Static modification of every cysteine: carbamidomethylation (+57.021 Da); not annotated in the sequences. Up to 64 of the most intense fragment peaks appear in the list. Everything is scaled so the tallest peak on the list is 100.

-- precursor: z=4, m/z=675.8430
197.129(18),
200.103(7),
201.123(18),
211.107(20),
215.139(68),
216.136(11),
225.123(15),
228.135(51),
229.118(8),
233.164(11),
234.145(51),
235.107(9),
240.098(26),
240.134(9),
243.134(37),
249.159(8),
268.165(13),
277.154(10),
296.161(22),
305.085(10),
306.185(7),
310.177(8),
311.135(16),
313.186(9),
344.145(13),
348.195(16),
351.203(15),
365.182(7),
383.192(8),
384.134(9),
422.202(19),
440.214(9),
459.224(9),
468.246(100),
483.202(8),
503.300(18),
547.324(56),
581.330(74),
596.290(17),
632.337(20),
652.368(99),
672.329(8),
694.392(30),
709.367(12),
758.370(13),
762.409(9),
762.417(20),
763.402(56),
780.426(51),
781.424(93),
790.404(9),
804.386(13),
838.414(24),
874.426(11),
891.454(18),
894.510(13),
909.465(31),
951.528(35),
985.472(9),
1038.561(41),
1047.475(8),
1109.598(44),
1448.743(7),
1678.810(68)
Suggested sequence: VQKFEGDKQQFLDDLEQALYASK
Confidence: 0.99
Molecular formula: C121H186N30O40
Calculated mass: 2699.3443 Da
Mass error: -0.5 ppm
Bonds covered: 12 of 22
Observed mass: 2699.343 Da
Matched peaks:
ion	m/z
int(QA)	200.10
int(LD-28)	201.12
b2-17	211.11
int(LE-28)	215.14
y2-18	216.14
int(LE-18)	225.12
b2	228.14
int(LD)	229.12
y2	234.15
int(YA)	235.11
int(LE)	243.13
int(LY-28)	249.16
int(LY)	277.15
int(QAL)	313.19
int(LDD)	344.15
int(ALY)	348.20
y4	468.25
b4	503.30
y5	581.33
b5	632.34
y6	652.37
y7-18	762.42
y7-17	763.40
y7	780.43
b7	804.39
y8-18	891.45
y8	909.47
b12	1448.74
b14	1678.81

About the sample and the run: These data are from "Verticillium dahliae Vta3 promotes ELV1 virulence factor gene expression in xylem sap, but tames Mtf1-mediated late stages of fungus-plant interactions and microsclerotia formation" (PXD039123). Organism of origin: Verticillium dahliae JR2. The sample: strain: JR2; material: mycelium; medium: potato dextrose medium; time: 5 days growth; extract: GFP-Trap pull-down eluate. Proteins were cut into peptides with trypsin. Source instrument: Q Exactive HF. Fragment peaks have been charge-reduced to 1+ wherever their charge could be determined.